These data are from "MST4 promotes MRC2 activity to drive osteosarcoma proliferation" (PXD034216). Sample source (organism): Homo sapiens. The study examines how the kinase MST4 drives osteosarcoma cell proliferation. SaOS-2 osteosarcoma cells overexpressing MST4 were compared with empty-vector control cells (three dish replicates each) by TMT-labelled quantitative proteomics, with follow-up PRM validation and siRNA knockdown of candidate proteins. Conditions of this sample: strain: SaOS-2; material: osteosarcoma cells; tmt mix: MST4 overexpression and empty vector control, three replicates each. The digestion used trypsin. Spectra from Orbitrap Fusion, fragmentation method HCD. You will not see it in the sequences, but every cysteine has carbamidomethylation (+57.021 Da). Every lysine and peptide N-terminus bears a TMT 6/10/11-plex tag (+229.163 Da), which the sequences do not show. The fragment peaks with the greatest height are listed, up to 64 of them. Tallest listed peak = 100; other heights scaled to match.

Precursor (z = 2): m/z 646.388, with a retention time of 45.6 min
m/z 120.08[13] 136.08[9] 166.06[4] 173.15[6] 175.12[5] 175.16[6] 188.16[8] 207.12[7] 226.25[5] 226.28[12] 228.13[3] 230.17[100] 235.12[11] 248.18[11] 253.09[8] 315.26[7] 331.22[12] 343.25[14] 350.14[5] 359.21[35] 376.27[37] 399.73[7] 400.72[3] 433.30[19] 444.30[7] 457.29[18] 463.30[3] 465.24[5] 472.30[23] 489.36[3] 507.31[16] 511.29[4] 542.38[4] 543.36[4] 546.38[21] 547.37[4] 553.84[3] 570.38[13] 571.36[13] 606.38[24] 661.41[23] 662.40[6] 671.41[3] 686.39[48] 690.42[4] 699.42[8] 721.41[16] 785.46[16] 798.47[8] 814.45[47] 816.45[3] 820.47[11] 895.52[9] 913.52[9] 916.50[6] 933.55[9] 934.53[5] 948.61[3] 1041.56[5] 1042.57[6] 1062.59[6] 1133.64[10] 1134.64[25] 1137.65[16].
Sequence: ELVDVMK
Conf.: secure
Could also be: nothing close
Calculated mass: 1290.7623 Da; Share of listed intensity explained: 45%; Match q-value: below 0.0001; Protein match: Inositol 1,4,5-trisphosphate-gated calcium channel ITPR2 (ITPR2, Q14571); Neutral mass: 1290.761 Da; Residues whose order the peaks leave open: none
Fragment ions: 230.17 [whole tag], 331.22 [a1], 359.21 [b1], 376.27 [y1], 444.30 [a2], 472.30 [b2], 507.31 [y2], 543.36 [a3], 571.36 [b3], 606.38 [y3], 686.39 [b4], 721.41 [y4], 785.46 [b5], 820.47 [y5], 916.50 [b6]